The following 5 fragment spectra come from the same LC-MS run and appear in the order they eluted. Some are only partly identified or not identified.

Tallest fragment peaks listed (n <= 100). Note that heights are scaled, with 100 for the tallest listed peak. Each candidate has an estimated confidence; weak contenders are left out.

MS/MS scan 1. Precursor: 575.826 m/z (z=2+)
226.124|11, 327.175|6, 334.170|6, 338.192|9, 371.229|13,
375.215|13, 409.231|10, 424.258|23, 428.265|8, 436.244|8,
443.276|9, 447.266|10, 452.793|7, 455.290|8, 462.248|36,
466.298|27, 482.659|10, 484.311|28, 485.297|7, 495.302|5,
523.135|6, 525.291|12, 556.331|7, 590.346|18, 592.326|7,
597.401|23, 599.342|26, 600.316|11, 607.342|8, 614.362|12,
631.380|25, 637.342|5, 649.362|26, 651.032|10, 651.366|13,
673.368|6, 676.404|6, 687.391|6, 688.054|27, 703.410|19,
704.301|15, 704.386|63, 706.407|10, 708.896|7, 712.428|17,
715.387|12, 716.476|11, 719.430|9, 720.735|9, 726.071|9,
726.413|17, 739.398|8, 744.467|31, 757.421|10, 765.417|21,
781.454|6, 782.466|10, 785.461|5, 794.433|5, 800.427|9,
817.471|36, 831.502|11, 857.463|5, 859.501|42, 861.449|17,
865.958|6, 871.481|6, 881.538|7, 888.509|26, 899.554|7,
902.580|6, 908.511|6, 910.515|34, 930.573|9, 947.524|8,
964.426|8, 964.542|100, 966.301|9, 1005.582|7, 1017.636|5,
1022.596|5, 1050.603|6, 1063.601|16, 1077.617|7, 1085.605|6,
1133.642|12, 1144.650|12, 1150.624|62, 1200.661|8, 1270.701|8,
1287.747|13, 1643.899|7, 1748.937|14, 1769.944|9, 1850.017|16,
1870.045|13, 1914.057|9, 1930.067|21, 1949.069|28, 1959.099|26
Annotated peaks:
462.248: y4
590.346: y5 +K
704.386: y6 +N
817.471: y7 +I
409.231: y7(2+)
964.542: y8 +F
1063.601: y9 +V
334.170: b3 +SVF
447.266: b4 +I
930.573: b8
947.524: y8-NH3
902.580: a8
First choice: SVFINKKIDS
Assignment confidence: confident, 98%

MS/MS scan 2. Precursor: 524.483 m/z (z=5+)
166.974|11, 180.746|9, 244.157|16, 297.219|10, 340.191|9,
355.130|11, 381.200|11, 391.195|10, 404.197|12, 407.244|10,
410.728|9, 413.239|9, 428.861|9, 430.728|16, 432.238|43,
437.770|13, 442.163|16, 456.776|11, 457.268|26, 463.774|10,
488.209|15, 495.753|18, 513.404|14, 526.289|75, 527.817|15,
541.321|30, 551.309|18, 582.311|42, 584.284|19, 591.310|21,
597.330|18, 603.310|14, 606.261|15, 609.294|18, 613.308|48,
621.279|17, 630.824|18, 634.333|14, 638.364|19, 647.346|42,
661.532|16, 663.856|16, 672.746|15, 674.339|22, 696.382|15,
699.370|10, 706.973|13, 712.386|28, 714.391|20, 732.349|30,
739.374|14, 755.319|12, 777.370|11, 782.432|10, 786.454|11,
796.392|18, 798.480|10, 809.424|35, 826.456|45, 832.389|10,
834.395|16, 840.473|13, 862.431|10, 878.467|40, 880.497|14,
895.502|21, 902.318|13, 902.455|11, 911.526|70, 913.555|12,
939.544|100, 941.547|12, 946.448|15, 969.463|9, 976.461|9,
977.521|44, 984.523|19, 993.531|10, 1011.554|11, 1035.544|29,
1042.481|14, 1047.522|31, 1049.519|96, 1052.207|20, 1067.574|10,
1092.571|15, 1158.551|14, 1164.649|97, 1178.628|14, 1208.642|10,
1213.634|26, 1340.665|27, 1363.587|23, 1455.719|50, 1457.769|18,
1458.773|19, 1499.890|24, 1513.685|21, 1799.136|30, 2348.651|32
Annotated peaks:
1092.571: y10
634.333: b5
432.238: b7(2+) +TK
1067.574: b9 +FG
984.523: y19-NH3(2+)
993.531: b8-NH3
First choice: SKRDFTKFGAGLFAGLWILCLAGF
Assignment confidence: tentative, 60%
Alternatives: something else, tentative, 40%

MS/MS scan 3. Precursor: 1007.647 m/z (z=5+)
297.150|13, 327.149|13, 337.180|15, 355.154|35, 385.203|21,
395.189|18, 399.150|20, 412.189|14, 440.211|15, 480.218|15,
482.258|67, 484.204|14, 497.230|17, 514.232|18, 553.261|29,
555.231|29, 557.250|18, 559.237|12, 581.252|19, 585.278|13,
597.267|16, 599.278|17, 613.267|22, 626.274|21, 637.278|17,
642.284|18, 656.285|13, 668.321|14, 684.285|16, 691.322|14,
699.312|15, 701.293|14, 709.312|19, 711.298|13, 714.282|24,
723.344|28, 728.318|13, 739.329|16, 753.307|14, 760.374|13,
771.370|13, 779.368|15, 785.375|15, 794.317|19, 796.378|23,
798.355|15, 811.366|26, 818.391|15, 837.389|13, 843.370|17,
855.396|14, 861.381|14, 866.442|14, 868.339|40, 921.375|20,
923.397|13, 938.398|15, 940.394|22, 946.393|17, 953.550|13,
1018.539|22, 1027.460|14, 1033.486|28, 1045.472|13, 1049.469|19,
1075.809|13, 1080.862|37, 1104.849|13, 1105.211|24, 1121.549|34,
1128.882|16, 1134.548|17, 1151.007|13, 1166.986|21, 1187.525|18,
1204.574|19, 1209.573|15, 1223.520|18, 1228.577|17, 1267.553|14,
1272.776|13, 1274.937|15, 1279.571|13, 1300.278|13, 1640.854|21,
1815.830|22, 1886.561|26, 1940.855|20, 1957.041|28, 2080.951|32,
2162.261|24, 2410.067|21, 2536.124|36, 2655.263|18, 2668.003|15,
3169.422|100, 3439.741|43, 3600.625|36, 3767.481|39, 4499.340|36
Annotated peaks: none
First choice: none found

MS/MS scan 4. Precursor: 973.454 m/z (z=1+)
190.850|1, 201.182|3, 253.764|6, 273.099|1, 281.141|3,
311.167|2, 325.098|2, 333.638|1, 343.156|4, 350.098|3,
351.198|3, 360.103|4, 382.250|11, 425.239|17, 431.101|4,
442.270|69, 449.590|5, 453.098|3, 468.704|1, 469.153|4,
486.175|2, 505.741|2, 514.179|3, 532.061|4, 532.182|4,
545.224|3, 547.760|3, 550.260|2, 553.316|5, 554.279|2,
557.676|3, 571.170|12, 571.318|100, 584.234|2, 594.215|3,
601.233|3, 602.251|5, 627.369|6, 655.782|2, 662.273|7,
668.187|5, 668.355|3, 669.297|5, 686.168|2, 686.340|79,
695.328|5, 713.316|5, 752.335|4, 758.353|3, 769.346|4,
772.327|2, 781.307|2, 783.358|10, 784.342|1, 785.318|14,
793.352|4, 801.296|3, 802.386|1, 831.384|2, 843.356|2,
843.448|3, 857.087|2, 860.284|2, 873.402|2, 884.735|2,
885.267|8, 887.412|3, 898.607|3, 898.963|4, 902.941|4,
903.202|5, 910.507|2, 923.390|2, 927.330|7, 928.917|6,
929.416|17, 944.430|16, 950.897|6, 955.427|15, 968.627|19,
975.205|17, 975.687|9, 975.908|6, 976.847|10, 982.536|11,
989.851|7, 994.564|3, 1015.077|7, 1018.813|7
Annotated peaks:
442.270: y4
571.318: y5 +E
686.340: y6 +D
532.182: b5
553.316: y5-H2O
783.358: y7-H2O
784.342: y7-NH3
514.179: b5-H2O
360.103: int(DDE)
First choice: TADDEPLGR
Assignment confidence: leaning, 75%
Alternatives: something else, doubtful, 25%

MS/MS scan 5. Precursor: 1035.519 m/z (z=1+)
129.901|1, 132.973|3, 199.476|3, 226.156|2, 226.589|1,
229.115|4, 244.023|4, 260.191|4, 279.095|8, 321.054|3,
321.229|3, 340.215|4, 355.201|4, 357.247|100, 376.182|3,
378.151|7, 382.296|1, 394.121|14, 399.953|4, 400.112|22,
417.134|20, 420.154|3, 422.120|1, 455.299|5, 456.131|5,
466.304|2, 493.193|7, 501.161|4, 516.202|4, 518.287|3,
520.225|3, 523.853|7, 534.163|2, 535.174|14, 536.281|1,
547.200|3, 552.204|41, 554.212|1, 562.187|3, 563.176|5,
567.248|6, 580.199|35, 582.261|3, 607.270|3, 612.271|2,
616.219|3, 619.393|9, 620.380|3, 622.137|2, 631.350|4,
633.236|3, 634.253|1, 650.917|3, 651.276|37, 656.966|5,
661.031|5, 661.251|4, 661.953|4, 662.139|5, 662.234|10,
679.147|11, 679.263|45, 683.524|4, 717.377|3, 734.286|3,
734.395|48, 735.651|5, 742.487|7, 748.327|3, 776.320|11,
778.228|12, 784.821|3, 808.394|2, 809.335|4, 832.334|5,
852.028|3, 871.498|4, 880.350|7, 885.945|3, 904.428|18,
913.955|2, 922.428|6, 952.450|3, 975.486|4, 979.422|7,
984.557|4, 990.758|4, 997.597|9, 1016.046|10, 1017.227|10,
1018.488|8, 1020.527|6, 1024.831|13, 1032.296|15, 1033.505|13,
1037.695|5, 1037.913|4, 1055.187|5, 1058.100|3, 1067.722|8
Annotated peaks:
260.191: y2 +KL
357.247: y3 +P
619.393: y5 +YV
734.395: y6 +D
417.134: b3 +WDD
580.199: b4 +Y
679.263: b5 +V
776.320: b6 +P
904.428: b7 +K
717.377: y6-NH3
562.187: b4-H2O
661.251: b5-H2O
552.204: a4
651.276: a5
748.327: a6
1018.488: precursor-NH3
394.121: int(DDY)
493.193: int(DDYV)
First choice: WDDYVPKL
Assignment confidence: fairly confident, 90%

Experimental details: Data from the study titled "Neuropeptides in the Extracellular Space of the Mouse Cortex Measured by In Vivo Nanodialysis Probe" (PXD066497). This one is from Mus musculus. Neuropeptides in the extracellular space of mouse primary somatosensory cortex were sampled in vivo with a membrane-free silicon nanodialysis probe and analysed by LC-MS (DDA-PASEF discovery, PRM-PASEF targeted). Somatosensory cortex tissue extracts were analysed by DDA to build a spectral library and to compare peptides with local mRNA expression. The samples were not digested with a protease. Which instrument? timsTOF Pro.